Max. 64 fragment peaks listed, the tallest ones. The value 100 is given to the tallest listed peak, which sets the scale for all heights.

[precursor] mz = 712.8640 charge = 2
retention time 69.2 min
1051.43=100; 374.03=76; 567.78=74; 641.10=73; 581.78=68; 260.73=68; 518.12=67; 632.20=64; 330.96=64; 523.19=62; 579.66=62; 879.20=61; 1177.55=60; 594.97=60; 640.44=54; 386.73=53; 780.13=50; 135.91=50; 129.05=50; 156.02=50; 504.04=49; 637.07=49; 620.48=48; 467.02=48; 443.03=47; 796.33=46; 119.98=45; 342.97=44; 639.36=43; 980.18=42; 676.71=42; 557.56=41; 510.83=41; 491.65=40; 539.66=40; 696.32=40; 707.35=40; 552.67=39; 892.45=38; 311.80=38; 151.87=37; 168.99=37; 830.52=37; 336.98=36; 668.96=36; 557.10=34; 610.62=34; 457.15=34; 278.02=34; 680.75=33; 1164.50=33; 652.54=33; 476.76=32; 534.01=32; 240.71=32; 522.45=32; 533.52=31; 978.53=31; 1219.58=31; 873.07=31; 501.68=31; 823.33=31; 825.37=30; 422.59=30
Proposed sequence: M(+15.99)LIATAGGNGFQTK (99%)
Mods: oxidation on M1
Molecular formula: C61H101N17O20S
Monoisotopic mass: 1423.7130 Da
Share of listed intensity explained: 18%
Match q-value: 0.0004
Observed mass: 1423.713 Da
Residues whose order the peaks leave open: A6-G10, F11-Q12, T13-K14
Peak identities: 119.98 immonium F, 374.03 b(3)+, 523.19 y(4)+, 639.36 y(13)++, 879.20 y(9)+, 980.18 y(10)+, 1051.43 y(11)+, 1164.50 y(12)+, 1177.55 b(12)+

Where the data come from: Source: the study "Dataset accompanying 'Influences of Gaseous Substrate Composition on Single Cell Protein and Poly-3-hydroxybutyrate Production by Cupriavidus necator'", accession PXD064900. Sample species: Cupriavidus necator H16. Digestion protease: trypsin. Instrument | Orbitrap Fusion Lumos. Fragment tolerance: 0.5 m/z.